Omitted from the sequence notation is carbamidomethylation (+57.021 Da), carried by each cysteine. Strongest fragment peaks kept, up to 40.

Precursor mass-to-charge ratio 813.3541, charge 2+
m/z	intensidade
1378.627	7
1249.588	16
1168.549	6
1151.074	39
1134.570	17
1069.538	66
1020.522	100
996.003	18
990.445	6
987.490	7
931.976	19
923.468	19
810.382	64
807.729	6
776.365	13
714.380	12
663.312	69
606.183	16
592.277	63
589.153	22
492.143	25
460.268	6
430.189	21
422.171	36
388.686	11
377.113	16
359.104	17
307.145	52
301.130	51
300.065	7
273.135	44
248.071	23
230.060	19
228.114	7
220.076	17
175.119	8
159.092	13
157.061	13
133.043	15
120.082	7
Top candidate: CSEDNPLFAGIDCK [very strong, 99%]
Modifications: only the fixed ones; Calculated mass: 1624.6861 Da; Bonds covered: 10 of 13; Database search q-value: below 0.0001; Species: Mus musculus; Stretches of unproven order: C1-S2, G10-I11, C13-K14
Fragment annotation:
- y2, 307.15
- y3, 422.17
- y5, 592.28
- y6, 663.31
- y7, 810.38
- y8, 923.47
- y9, 1020.52
- y10, 1134.57
- y11, 1249.59
- y12, 1378.63
- b2, 248.07
- b3, 377.11
- b4, 492.14
- b5, 606.18
- b2-H2O, 230.06
- b3-H2O, 359.10
- b5-NH3, 589.15
- a1, 133.04
- a2, 220.08
- immonium F, 120.08

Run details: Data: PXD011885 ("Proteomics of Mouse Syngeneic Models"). Species of origin: Mus musculus. The digestion used trypsin. Precursors were fragmented using HCD; instrument: Q Exactive.